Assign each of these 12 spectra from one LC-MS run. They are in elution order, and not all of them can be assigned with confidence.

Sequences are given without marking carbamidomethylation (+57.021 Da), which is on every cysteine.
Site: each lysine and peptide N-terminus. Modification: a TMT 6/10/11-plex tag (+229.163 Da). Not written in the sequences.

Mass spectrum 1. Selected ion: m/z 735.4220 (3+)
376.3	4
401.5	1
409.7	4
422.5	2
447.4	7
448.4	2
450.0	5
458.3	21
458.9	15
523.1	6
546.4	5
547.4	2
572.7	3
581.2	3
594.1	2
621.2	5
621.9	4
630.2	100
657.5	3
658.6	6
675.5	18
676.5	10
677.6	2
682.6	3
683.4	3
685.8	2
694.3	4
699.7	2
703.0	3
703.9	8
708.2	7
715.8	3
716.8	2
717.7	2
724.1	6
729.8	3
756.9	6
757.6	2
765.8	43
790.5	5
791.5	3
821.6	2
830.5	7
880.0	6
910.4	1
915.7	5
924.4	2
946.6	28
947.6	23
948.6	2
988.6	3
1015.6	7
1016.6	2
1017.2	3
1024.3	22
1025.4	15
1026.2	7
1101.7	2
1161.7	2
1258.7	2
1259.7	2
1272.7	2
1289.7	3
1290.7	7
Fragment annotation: {"376.3": "y1 +K", "447.4": "y2 +A", "546.4": "y3 +V", "675.5": "y4 +E", "790.5": "y5 +D", "946.6": "y7 +GV", "1289.7": "y10 +EVD", "703.0": "y11^2 +D", "915.7": "b4", "458.3": "b4^2", "1258.7": "b7 +EVD", "630.2": "b7^2", "708.2": "b9^2 +GV", "765.8": "b10^2 +D", "657.5": "y4-H2O", "448.4": "y2 13C", "547.4": "y3 13C", "676.5": "y4 13C", "791.5": "y5 13C"}
Best candidate: RKGDEVDGVDEVAK, 0.99
Backbone bonds with an ion: 8 of 13
Protein: Poly [ADP-ribose] polymerase 1 (PARP1, P09874)

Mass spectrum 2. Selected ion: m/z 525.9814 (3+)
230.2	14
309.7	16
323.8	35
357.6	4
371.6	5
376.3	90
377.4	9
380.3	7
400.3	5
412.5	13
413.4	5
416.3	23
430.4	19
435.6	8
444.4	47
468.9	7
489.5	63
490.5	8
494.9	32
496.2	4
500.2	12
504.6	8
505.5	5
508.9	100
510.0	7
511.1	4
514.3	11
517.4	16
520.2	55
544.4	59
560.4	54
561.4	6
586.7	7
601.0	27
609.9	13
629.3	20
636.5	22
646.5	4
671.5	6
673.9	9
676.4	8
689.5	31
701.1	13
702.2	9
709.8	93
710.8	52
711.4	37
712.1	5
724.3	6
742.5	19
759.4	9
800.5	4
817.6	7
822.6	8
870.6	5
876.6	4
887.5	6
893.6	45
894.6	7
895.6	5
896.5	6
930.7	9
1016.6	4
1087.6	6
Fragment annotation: {"376.3": "y1 +K", "489.5": "y2 +I", "560.4": "y3 +A", "689.5": "y4 +E", "817.6": "y5 +Q", "930.7": "y6 +I", "517.4": "b2 +RM", "646.5": "b3 +E", "323.8": "b3^2", "759.4": "b4 +I", "380.3": "b4^2", "887.5": "b5 +Q", "444.4": "b5^2", "1016.6": "b6 +E", "508.9": "b6^2", "1087.6": "b7 +A", "544.4": "b7^2", "601.0": "b8^2 +I", "671.5": "y4-H2O", "800.5": "y5-NH3", "400.3": "y5-H2O^2", "629.3": "b3-NH3", "742.5": "b4-NH3", "520.2": "precursor-H2O^3", "377.4": "y1 13C", "490.5": "y2 13C", "561.4": "y3 13C"}
Best candidate: RMEIQEAIK, 0.99
Backbone bonds with an ion: 7 of 8
Protein: SWI/SNF-related matrix-associated actin-dependent regulator of chromatin subfamily D member 2 (SMARCD2, Q92925)

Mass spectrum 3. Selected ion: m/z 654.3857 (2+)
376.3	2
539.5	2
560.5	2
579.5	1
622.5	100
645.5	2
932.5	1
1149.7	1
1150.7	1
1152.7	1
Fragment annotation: {"376.3": "y1 +K", "560.5": "y3 +AL", "645.5": "precursor-H2O^2"}
Best candidate: EM(+15.99)IEALK, 0.45; or EM(+15.99)LEALK, 0.45

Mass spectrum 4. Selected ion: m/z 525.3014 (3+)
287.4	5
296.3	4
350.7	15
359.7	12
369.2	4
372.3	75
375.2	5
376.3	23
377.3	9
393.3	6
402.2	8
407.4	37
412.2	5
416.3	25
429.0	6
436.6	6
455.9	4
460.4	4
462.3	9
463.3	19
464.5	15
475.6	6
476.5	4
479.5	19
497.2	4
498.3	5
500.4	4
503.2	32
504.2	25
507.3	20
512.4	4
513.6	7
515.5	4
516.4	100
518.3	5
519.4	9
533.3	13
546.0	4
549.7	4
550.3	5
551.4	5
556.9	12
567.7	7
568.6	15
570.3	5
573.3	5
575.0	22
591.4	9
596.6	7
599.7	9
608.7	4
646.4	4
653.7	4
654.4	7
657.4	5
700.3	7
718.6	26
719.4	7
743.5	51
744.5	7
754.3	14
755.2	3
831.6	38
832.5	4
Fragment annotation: {"375.2": "y3 +SIR", "462.3": "y4 +S", "533.3": "y5 +A", "646.4": "y6 +I", "743.5": "y7 +P", "372.3": "y7^2", "479.5": "y9^2 +TL", "718.6": "b4", "359.7": "b4^2", "831.6": "b5 +L", "416.3": "b5^2", "556.9": "b8^2 +PIA", "591.4": "b9-H2O^2", "519.4": "precursor-H2O^3", "719.4": "b4 13C", "744.5": "y7 13C", "832.5": "b5 13C"}
Best candidate: HSYTLPIASSIR, 0.99
Backbone bonds with an ion: 7 of 11
Protein: Tuberin (TSC2, P49815)

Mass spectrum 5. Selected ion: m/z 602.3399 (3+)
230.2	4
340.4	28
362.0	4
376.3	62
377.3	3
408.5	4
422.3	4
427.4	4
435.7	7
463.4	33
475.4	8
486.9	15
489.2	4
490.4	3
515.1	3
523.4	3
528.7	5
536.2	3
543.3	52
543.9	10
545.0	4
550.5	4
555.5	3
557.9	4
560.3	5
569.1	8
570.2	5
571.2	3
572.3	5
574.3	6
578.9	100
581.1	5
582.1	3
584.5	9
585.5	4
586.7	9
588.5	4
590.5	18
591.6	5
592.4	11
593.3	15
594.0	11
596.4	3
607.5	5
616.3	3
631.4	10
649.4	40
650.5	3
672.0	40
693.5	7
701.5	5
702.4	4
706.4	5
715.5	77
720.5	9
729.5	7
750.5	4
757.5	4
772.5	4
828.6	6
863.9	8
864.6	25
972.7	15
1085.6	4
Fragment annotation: {"376.3": "y1 +K", "463.4": "y2 +S", "592.4": "y3 +E", "649.4": "y4 +G", "720.5": "y5 +A", "772.5": "b5", "422.3": "b6^2 +A", "972.7": "b7 +E", "486.9": "b7^2", "1085.6": "b8 +I", "543.3": "b8^2", "578.9": "b9^2 +A", "607.5": "b10^2 +G", "672.0": "b11^2 +E", "715.5": "b12^2 +S", "574.3": "y3-H2O", "631.4": "y4-H2O", "377.3": "y1 13C", "650.5": "y4 13C"}
Best candidate: QATLEAEIAGESK, 0.99
Backbone bonds with an ion: 8 of 12
Protein: Valine--tRNA ligase, mitochondrial (VARS2, Q5ST30)

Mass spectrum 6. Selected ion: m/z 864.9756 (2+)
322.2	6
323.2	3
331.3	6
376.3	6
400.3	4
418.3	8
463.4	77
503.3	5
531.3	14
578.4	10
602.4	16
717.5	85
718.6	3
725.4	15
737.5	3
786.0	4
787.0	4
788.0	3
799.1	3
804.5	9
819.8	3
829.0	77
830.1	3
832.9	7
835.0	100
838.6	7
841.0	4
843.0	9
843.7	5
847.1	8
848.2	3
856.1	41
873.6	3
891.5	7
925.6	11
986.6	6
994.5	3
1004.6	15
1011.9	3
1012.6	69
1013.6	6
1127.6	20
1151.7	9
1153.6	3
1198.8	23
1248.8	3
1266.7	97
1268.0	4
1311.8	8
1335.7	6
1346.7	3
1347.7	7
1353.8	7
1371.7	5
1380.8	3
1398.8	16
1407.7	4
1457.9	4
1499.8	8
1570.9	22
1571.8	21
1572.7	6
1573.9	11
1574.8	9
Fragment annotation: {"376.3": "y1 +K", "463.4": "y2 +S", "578.4": "y3 +D", "725.4": "y4 +F", "838.6": "y5 +I", "925.6": "y6 +S", "1012.6": "y7 +S", "1127.6": "y8 +D", "1198.8": "y9 +A", "1311.8": "y10 +L", "1398.8": "y11 +S", "331.3": "b1 +T", "418.3": "b2 +S", "531.3": "b3 +L", "602.4": "b4 +A", "717.5": "b5 +D", "804.5": "b6 +S", "891.5": "b7 +S", "1004.6": "b8 +I", "1151.7": "b9 +F", "1266.7": "b10 +D", "1353.8": "b11 +S", "994.5": "y7-H2O", "1380.8": "y11-H2O", "400.3": "b2-H2O", "873.6": "b7-H2O", "986.6": "b8-H2O", "1335.7": "b11-H2O", "503.3": "a3", "856.1": "precursor-H2O^2", "718.6": "b5 13C", "1013.6": "y7 13C"}
Best candidate: TSLADSSIFDSK, 0.99
Backbone bonds with an ion: 11 of 11
Protein: Protein ECT2 (ECT2, Q9H8V3)

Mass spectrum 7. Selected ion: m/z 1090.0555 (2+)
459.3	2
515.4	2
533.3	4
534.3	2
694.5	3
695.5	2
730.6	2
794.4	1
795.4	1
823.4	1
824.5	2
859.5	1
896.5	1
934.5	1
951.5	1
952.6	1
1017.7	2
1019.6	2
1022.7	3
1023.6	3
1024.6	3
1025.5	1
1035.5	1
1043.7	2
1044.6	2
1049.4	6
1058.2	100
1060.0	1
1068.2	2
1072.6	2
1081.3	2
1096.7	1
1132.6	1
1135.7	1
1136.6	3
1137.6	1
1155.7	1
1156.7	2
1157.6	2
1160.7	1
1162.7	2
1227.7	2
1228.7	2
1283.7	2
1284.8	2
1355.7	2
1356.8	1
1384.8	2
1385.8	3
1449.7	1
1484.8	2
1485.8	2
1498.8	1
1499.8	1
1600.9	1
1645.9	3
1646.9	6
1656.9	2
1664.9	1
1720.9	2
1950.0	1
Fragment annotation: {"459.3": "y4", "1720.9": "b14", "1227.7": "y11-H2O", "1646.9": "y15-H2O", "1081.3": "precursor-H2O^2"}
Best candidate: GVESQGM(+15.99)LLCASIEGINR, 0.90
Backbone bonds with an ion: 1 of 17
Protein: Tyrosine--tRNA ligase, cytoplasmic (YARS1, P54577)

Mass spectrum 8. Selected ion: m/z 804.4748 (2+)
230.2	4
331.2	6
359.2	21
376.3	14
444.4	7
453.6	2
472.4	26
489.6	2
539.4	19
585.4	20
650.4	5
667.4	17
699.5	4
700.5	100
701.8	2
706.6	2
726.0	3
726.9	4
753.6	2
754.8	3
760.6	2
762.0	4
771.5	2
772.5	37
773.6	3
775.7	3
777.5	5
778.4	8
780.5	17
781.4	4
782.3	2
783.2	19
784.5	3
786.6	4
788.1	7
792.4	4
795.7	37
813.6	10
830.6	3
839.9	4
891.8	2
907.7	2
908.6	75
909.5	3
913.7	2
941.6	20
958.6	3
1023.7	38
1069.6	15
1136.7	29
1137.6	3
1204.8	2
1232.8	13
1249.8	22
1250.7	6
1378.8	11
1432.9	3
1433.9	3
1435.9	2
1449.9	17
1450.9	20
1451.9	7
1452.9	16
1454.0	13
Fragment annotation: {"376.3": "y1 +K", "539.4": "y2 +Y", "667.4": "y3 +Q", "908.6": "y5 +LQ", "1023.7": "y6 +D", "1136.7": "y7 +I", "1249.8": "y8 +I", "359.2": "b1 +E", "472.4": "b2 +I", "585.4": "b3 +I", "700.5": "b4 +D", "813.6": "b5 +L", "941.6": "b6 +Q", "1069.6": "b7 +Q", "1232.8": "b8 +Y", "650.4": "y3-NH3", "777.5": "y4-H2O", "778.4": "y4-NH3", "331.2": "a1", "444.4": "a2", "913.7": "a6", "1204.8": "a8", "795.7": "precursor-H2O^2", "909.5": "y5 13C", "1137.6": "y7 13C", "1250.7": "y8 13C"}
Best candidate: EIIDLQQYK, 0.99
Backbone bonds with an ion: 8 of 8
Protein: Guanine nucleotide exchange factor VAV3 (VAV3, Q9UKW4)

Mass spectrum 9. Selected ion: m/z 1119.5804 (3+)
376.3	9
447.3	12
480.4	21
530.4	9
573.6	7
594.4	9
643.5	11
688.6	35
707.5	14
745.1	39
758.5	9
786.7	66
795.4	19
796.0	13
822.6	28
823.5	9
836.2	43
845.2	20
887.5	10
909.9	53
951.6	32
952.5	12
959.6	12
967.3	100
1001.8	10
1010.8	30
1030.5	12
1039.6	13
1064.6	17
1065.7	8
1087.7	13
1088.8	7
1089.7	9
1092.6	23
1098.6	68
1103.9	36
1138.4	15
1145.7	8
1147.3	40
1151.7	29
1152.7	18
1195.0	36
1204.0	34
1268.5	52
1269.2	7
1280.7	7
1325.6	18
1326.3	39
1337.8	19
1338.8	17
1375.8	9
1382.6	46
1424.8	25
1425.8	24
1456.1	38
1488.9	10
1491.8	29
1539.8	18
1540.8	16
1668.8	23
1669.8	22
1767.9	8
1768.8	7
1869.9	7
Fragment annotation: {"376.3": "y1 +K", "447.3": "y2 +A", "594.4": "y3 +M(+15.99)", "707.5": "y4 +L", "822.6": "y5 +D", "951.6": "y6 +E", "1064.6": "y7 +L", "1151.7": "y8 +S", "1280.7": "y9 +E", "1337.8": "y10 +G", "1424.8": "y11 +S", "1539.8": "y12 +D", "1668.8": "y13 +E", "1767.9": "y14 +V", "959.6": "b4", "480.4": "b4^2", "1145.7": "b6 +SV", "573.6": "b6^2", "1375.8": "b8 +TE", "688.6": "b8^2", "1488.9": "b9 +L", "745.1": "b9^2", "795.4": "b10^2 +T", "845.2": "b11^2 +V", "909.9": "b12^2 +E", "967.3": "b13^2 +D", "1010.8": "b14^2 +S", "1103.9": "b16^2 +GE", "1147.3": "b17^2 +S", "1204.0": "b18^2 +L", "1268.5": "b19^2 +E", "1325.6": "b20^2 +D", "1382.6": "b21^2 +L", "1456.1": "b22^2 +M(+15.99)", "1001.8": "b14-H2O^2", "823.5": "y5 13C", "952.5": "y6 13C", "1065.7": "y7 13C", "1152.7": "y8 13C", "1338.8": "y10 13C", "1425.8": "y11 13C", "1540.8": "y12 13C", "1669.8": "y13 13C", "1768.8": "y14 13C"}
Best candidate: KQEDSVTELTVEDSGESLEDLM(+15.99)AK, 0.99
Backbone bonds with an ion: 18 of 23
Protein: Ubiquitin-like modifier-activating enzyme 5 (UBA5, Q9GZZ9)

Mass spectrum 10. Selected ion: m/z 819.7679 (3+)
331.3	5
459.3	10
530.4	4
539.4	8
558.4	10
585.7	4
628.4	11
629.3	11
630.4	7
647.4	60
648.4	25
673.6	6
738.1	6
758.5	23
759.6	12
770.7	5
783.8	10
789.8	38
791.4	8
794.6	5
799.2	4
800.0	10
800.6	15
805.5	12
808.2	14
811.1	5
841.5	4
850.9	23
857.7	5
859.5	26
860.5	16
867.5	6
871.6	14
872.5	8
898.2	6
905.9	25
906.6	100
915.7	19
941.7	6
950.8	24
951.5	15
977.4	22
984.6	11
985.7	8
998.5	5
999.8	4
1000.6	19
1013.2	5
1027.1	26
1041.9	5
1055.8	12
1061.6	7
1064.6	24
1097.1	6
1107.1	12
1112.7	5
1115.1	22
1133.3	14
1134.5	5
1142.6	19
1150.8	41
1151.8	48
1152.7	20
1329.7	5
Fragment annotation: {"647.4": "y6", "859.5": "y8 +PD", "673.6": "y12^2", "850.9": "y15^2 +LLQ", "950.8": "y17^2 +AE", "331.3": "b1 +T", "459.3": "b2 +Q", "558.4": "b3 +V", "758.5": "b5 +AE", "871.6": "b6 +L", "984.6": "b7 +L", "1112.7": "b8 +Q", "1329.7": "b10 +GC", "800.0": "b12^2 +LR", "977.4": "b16^2", "998.5": "y9-NH3", "1151.8": "b9-H2O", "1133.3": "b19-H2O^2", "530.4": "a3", "905.9": "b14^2 or y16-H2O^2", "648.4": "y6 13C", "759.6": "b5 13C", "860.5": "y8 13C", "872.5": "b6 13C", "985.7": "b7 13C"}
Best candidate: TQVAELLQGCLRPDAAVCAR, 0.99
Backbone bonds with an ion: 11 of 19
Protein: NLR family CARD domain-containing protein 3 (NLRC3, Q7RTR2)

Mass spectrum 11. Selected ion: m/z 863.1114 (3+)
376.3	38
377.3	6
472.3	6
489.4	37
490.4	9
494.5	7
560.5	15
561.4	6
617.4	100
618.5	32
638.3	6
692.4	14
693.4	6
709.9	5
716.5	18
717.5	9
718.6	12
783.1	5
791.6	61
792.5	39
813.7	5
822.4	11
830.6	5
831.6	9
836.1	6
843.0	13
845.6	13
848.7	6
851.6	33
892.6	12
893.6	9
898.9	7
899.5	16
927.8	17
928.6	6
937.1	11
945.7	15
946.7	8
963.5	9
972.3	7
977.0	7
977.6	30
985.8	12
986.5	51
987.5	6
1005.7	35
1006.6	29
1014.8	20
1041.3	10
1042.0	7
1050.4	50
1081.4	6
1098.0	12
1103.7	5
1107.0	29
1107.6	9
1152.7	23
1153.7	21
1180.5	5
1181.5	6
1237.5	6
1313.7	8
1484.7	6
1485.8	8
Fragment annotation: {"376.3": "y1 +K", "489.4": "y2 +L", "560.5": "y3 +A", "617.4": "y4 +G", "716.5": "y5 +V", "831.6": "y6 +D", "945.7": "y7 +N", "1103.7": "y9 +GT", "638.3": "y11^2 +GD", "718.6": "y12^2 +C", "848.7": "y14^2 +LM(+15.99)", "898.9": "y15^2 +T", "472.3": "b2 +EL", "692.4": "b4 +GY", "791.6": "b5 +V", "892.6": "b6 +T", "1005.7": "b7 +L", "1152.7": "b8 +M(+15.99)", "1484.7": "b11 +CGD", "985.8": "b16^2", "1014.8": "b17^2 +G", "1050.4": "b18^2 +A", "783.1": "y13-H2O^2", "977.0": "b16-H2O^2", "1041.3": "b18-H2O^2", "1107.0": "b19^2 or y19-NH3^2", "377.3": "y1 13C", "490.4": "y2 13C", "561.4": "y3 13C", "618.5": "y4 13C", "693.4": "b4 13C", "717.5": "y5 13C", "792.5": "b5 13C", "946.7": "y7 13C", "1006.6": "b7 13C"}
Best candidate: ELGYVTLM(+15.99)CGDGTNDVGALK, 0.99
Backbone bonds with an ion: 15 of 19
Protein: Endoplasmic reticulum transmembrane helix translocase (ATP13A1, Q9HD20)

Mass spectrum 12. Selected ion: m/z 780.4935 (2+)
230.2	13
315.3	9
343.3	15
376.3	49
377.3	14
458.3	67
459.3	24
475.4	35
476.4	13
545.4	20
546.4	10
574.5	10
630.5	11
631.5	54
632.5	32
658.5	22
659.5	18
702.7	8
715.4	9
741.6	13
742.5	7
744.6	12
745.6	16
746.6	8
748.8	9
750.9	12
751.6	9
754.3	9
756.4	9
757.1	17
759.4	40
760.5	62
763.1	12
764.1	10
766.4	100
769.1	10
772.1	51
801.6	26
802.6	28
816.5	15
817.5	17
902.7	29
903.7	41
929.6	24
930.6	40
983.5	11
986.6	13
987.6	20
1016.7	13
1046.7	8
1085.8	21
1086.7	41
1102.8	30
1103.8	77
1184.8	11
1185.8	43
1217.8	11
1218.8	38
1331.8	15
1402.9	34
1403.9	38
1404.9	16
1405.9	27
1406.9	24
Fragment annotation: {"376.3": "y1 +K", "475.4": "y2 +V", "574.5": "y3 +V", "631.5": "y4 +G", "744.6": "y5 +L", "801.6": "y6 +G", "902.7": "y7 +T", "1102.8": "y9 +SL", "1217.8": "y10 +D", "343.3": "b1 +I", "458.3": "b2 +D", "545.4": "b3 +S", "658.5": "b4 +L", "759.4": "b5 +T", "816.5": "b6 +G", "929.6": "b7 +L", "986.6": "b8 +G", "1184.8": "b10 +VV", "741.6": "b5-H2O", "315.3": "a1", "630.5": "a4", "1085.8": "b9 or y9-NH3", "377.3": "y1 13C", "459.3": "b2 13C", "476.4": "y2 13C"}
Best candidate: IDSLTGLGVVK, 0.99
Backbone bonds with an ion: 10 of 10
Protein: E3 ubiquitin-protein ligase HERC2 (HERC2, O95714)

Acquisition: Derived from Homo sapiens. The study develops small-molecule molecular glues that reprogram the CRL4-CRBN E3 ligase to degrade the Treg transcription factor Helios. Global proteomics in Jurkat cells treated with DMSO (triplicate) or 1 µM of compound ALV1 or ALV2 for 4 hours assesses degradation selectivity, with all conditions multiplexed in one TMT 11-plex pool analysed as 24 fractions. Recorded for this sample: run type: fraction series; strain: Jurkat; material: cells; health: T-cell acute lymphoblastic leukemia cell line; time: 4 hours; tmt channels: vehicle (DMSO) x3, ALV1 1 µM, ALV2 1 µM; fraction: 24. The proteins had been digested by trypsin. Instrument used: Orbitrap Fusion Lumos. Fragmentation used: CID. The fragment scans are low resolution (about ±0.5 m/z).